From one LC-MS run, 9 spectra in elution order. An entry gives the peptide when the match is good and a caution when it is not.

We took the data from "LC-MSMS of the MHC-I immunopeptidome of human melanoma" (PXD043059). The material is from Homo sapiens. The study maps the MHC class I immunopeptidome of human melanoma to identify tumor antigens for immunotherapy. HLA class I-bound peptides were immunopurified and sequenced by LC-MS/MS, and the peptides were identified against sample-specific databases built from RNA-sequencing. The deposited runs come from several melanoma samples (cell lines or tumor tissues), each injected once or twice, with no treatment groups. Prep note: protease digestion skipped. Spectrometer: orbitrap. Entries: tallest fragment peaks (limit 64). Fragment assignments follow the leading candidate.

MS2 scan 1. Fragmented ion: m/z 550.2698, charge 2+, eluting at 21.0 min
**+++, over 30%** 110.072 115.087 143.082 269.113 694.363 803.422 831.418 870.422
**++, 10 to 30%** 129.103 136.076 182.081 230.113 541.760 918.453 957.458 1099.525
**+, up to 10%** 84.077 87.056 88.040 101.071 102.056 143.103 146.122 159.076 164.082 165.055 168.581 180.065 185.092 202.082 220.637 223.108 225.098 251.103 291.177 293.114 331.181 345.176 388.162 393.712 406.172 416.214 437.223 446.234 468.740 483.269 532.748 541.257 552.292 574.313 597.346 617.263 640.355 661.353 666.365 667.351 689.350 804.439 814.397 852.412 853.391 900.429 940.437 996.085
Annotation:
- 87.056: immonium N
- 110.072: immonium H
- 115.087: a2
- 136.076: immonium Y
- 143.082: b2
- 159.076: int AS
- 182.081: y1
- 185.092: int SP
- 225.098: int HS
- 230.113: b3
- 251.103: y2-H2O
- 269.113: y2
- 388.162: y3-H2O
- 406.172: y3
- 416.214: b8^2+
- 483.269: b5
- 541.257: precursor-H2O^2+
- 541.760: precursor-NH3^2+
- 617.263: y5
- 666.365: a7
- 689.350: int PRPNHS
- 694.363: b7
- 803.422: a8
- 814.397: b8-NH3
- 831.418: b8
- 852.412: y7-H2O
- 853.391: y7-NH3
- 870.422: y7
- 918.453: b9
- 940.437: y8-NH3
- 957.458: y8
- 1099.525: precursor
First choice: AASPRPNHSY
Confidence: 0.99
Competing matches: none in contention
Formula: C47H70N16O15
Monoisotopic mass: 1098.5207 Da
Cleavages seen: 6 of 9
Measured neutral mass: 1098.525 Da
Order not shown by the fragments: P4-R5, P6-N7

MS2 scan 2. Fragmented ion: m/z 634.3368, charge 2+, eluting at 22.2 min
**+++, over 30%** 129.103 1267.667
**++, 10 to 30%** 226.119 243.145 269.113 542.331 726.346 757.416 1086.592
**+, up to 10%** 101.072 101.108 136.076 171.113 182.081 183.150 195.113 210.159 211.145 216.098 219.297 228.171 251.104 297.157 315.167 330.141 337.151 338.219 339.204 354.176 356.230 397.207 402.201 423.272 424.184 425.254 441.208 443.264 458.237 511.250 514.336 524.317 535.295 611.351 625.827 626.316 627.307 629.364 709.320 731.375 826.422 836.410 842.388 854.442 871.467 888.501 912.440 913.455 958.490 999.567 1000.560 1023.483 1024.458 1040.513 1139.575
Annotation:
- 101.072: immonium Q
- 101.108: a1
- 136.076: immonium Y
- 182.081: y1
- 210.159: b2-H2O
- 211.145: b2-NH3
- 216.098: int QS
- 228.171: b2
- 243.145: int NK
- 251.104: y2-H2O
- 269.113: y2
- 297.157: int VQS-H2O
- 315.167: int VQS
- 330.141: int SQN
- 338.219: b3-H2O
- 339.204: b3-NH3
- 356.230: b3
- 397.207: y3
- 402.201: int QSVS
- 425.254: b4-H2O
- 443.264: b4
- 458.237: int SQNK
- 511.250: y4
- 514.336: a5
- 524.317: b5-H2O
- 535.295: b10-NH3^2+
- 542.331: b5
- 611.351: b6-H2O
- 625.827: precursor-NH3^2+
- 629.364: b6
- 709.320: y6-NH3
- 726.346: y6
- 757.416: b7
- 854.442: b8-NH3
- 871.467: b8
- 912.440: y8
- 999.567: b9
- 1023.483: y9-NH3
- 1040.513: y9
- 1086.592: b10
- 1139.575: y10
- 1267.667: precursor
First choice: KVQSVSQNKSY
Confidence: 0.99
Competing matches: none in contention
Formula: C54H90N16O19
Monoisotopic mass: 1266.6568 Da
Cleavages seen: 10 of 10
Measured neutral mass: 1266.659 Da
Order not shown by the fragments: none

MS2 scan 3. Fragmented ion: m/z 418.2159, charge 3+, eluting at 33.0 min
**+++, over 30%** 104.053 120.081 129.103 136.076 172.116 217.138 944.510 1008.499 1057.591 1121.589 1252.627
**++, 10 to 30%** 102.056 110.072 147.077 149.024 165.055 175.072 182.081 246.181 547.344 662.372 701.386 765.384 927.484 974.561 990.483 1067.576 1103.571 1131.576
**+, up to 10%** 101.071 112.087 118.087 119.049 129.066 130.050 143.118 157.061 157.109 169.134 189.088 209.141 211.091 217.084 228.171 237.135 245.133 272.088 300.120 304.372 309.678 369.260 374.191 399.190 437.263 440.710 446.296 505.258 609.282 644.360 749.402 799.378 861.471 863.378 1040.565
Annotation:
- 102.056: y1-CH4SO
- 104.053: immonium M
- 112.087: immonium R-NH3
- 217.138: a2
- 245.133: b2
- 374.191: y5-H2O^2+
- 440.710: y6^2+
- 609.282: y4
- 644.360: b5
- 701.386: y5-CH4SO
- 765.384: y5
- 863.378: y6-NH3
- 944.510: y7-CH4SO
- 990.483: y7-H2O
- 1008.499: y7
- 1057.591: y8-CH4SO
- 1103.571: y8-H2O
- 1121.589: y8
- 1252.627: precursor
First choice: MLKDRWRTM[Oxidation]
Confidence: 0.45
Competing matches: MIKDRWRTM[Oxidation] (prob. 0.45)
Measured neutral mass: 1251.626 Da

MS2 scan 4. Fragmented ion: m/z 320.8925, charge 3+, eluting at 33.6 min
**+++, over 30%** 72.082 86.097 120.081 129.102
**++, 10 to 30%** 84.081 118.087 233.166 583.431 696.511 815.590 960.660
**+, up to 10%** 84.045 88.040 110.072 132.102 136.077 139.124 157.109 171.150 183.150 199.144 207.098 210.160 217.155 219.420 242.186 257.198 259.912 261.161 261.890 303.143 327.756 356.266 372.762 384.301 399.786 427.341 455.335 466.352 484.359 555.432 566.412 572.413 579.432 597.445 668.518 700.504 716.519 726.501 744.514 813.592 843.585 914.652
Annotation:
- 72.082: immonium V
- 84.081: immonium K-NH3
- 86.097: immonium L/I
- 118.087: y1
- 120.081: immonium F
- 199.144: y2-H2O
- 217.155: y2
- 233.166: a2
- 242.186: int LK
- 257.198: int KK
- 261.161: b2
- 356.266: int KKV
- 372.762: b6^2+
- 455.335: int KKVV
- 484.359: int KKKV
- 572.413: y5
- 700.504: y6
- 716.519: a6
- 726.501: b6-H2O
- 744.514: b6
- 813.592: y7
- 815.590: a7
- 843.585: b7
- 960.660: precursor
First choice: FLKKKVVV
Confidence: 0.98
Competing matches: none in contention
Formula: C48H85N11O9
Monoisotopic mass: 959.6532 Da
Cleavages seen: 5 of 7
Measured neutral mass: 959.656 Da
Order not shown by the fragments: K4-V6

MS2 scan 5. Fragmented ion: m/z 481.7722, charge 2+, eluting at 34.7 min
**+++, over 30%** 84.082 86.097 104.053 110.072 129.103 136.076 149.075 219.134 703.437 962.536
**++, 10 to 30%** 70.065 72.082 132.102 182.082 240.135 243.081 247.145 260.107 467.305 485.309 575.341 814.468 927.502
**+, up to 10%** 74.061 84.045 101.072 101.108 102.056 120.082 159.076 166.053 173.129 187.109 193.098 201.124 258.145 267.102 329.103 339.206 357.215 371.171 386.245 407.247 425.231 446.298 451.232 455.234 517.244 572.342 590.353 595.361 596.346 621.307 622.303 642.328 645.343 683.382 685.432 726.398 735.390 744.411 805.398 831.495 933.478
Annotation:
- 72.082: immonium V
- 84.045: immonium E-H2O
- 84.082: immonium K-NH3
- 86.097: immonium L/I
- 101.072: immonium Q
- 101.108: immonium K
- 102.056: immonium E
- 104.053: immonium M
- 132.102: y1
- 187.109: int VS
- 201.124: y2-H2O
- 219.134: y2
- 240.135: int KE-H2O
- 243.081: b2-NH3
- 258.145: int KE
- 260.107: b2
- 339.206: int EKV-H2O
- 357.215: int EKV
- 407.247: y7-H2O^2+
- 446.298: y4
- 485.309: int KEKV
- 517.244: b4
- 575.341: y5
- 645.343: b5
- 685.432: y6-H2O
- 703.437: y6
- 726.398: b6-H2O
- 744.411: b6
- 814.468: y7-NH3
- 831.495: y7
- 962.536: precursor
First choice: MQKEKVSL
Confidence: 0.99
Competing matches: none in contention
Formula: C41H75N11O13S
Monoisotopic mass: 961.5267 Da
Cleavages seen: 7 of 7
Measured neutral mass: 961.530 Da
Order not shown by the fragments: none

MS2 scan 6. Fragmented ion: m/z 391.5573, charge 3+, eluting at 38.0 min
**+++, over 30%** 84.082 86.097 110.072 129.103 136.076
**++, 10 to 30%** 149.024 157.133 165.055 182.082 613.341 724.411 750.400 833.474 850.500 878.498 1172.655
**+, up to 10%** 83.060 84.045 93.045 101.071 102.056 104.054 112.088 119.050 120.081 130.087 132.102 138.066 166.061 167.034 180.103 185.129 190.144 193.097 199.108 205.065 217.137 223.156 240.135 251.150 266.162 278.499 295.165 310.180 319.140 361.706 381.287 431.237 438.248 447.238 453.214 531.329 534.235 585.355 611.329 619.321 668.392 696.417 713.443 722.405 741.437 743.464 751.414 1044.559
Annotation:
- 84.082: immonium K-NH3
- 86.097: immonium L/I
- 110.072: immonium H
- 112.088: immonium R-NH3
- 136.076: immonium Y
- 157.133: int AL-CO
- 182.082: y1
- 185.129: int AL
- 199.108: b2-NH3
- 223.156: int LH-CO
- 251.150: int LH
- 295.165: y2
- 431.237: b8-NH3^2+
- 611.329: b6-NH3
- 713.443: a7
- 724.411: b7-NH3
- 741.437: b7
- 850.500: a8
- 878.498: b8
- 1044.559: y9
- 1172.655: precursor
First choice: KSNRAALHLY
Confidence: 0.90
Competing matches: none in contention
Formula: C52H85N17O14
Monoisotopic mass: 1171.6462 Da
Cleavages seen: 4 of 9
Measured neutral mass: 1171.650 Da
Order not shown by the fragments: S2-L7

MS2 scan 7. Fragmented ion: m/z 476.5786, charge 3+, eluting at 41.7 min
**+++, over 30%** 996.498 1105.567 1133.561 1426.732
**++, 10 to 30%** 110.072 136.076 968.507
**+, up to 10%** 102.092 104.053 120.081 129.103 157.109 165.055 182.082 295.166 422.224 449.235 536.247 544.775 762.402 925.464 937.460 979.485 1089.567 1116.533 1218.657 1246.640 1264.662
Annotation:
- 110.072: immonium H
- 120.081: immonium F
- 136.076: immonium Y
- 182.082: y1
- 295.166: y2
- 762.402: b6
- 925.464: b7
- 968.507: a8
- 996.498: b8
- 1105.567: a9
- 1116.533: b9-NH3
- 1133.561: b9
- 1218.657: a10
- 1246.640: b10
First choice: RSFSRQYAHIY
Confidence: 0.99
Competing matches: none in contention
Formula: C65H94N20O17
Monoisotopic mass: 1426.7106 Da
Cleavages seen: 5 of 10
Measured neutral mass: 1426.714 Da
Order not shown by the fragments: R1-Q6

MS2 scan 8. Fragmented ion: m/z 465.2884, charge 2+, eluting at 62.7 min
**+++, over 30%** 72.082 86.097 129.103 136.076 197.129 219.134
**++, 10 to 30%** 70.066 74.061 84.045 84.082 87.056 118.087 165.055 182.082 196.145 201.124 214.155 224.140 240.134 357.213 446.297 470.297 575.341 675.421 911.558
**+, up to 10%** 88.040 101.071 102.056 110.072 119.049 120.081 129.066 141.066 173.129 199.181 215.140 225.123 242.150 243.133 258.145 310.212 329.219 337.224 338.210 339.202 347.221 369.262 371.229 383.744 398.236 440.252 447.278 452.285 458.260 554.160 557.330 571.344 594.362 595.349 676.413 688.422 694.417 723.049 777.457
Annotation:
- 72.082: immonium V
- 74.061: immonium T
- 84.045: immonium E-H2O
- 84.082: immonium K-NH3
- 86.097: immonium L/I
- 101.071: a1
- 102.056: immonium E
- 118.087: y1
- 201.124: y2-H2O
- 214.155: a2
- 215.140: y4-NH3^2+
- 219.134: y2
- 224.140: b2-H2O
- 225.123: b2-NH3
- 240.134: int EK-H2O
- 242.150: b2
- 243.133: int LE
- 258.145: int EK
- 329.219: int KVT
- 337.224: b3-H2O
- 338.210: b3-NH3
- 339.202: int EKV-H2O
- 347.221: b6-H2O^2+
- 357.213: int EKV
- 371.229: int LEK
- 398.236: b7-NH3^2+
- 446.297: y4
- 458.260: int EKVT
- 470.297: int LEKV
- 557.330: y5-H2O
- 575.341: y5
- 594.362: b5-H2O
- 595.349: b5-NH3
- 688.422: y6
- 694.417: b6-NH3
First choice: QLLEKVTV
Confidence: 0.99
Competing matches: none in contention
Formula: C42H76N10O13
Monoisotopic mass: 928.5593 Da
Cleavages seen: 5 of 7
Measured neutral mass: 928.562 Da
Order not shown by the fragments: Q1-L2, K5-V6

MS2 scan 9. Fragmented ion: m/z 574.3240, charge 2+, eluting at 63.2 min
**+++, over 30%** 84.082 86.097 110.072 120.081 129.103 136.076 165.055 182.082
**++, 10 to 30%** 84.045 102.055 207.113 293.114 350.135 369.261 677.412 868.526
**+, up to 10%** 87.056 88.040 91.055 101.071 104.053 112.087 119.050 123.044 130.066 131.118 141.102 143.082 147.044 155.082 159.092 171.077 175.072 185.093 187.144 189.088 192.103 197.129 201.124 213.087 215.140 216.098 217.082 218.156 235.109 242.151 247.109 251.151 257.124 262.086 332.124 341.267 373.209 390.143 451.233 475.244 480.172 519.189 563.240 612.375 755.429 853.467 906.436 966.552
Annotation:
- 84.045: immonium E-H2O
- 84.082: immonium K-NH3
- 86.097: immonium L/I
- 102.055: immonium E
- 136.076: immonium Y
- 182.082: y1
- 612.375: b6
- 853.467: b9
- 966.552: b10
First choice: KAIEAVSPGLY
Confidence: 0.80
Competing matches: something else (prob. 0.20)
Measured neutral mass: 1146.633 Da